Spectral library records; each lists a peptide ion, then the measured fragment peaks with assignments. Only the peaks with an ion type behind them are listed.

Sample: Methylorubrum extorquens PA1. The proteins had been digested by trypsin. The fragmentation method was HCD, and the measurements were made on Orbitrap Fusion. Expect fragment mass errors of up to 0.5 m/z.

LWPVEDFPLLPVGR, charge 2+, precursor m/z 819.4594
158.2 69 y1-17
159.1 85 imm(W)
214.1 68 y2-18
232.2 61 y2
272.2 190 a2
300.1 278 b2
410.2 61 y4-18
428.2 548 y4
429.2 114 y4 iso1
541.4 81 y5
654.4 74 y6
670.2 574 y12(2+)
751.5 999 y7
752.5 566 y7 iso1
763.2 80 y13(2+)
898.6 354 y8
899.7 153 y8 iso1
1013.7 131 y9
1142.6 332 y10
1338.7 59 y12
Probability: 0.99

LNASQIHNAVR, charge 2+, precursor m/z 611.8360
175.1 429 y1
211.1 113 b2-17
228.2 487 b2
281.2 165 b3-18
299.1 391 b3
345.3 107 y3
459.3 226 y4
462.8 443 y8(2+)
498.5 620 y9(2+)
514.3 89 b5
596.4 999 y5
603.0 648 parent-18(2+)
709.5 373 y6
837.5 399 y7
924.6 540 y8
925.6 199 y8 iso1
995.6 100 y9
1048.6 106 b10
Probability: 0.99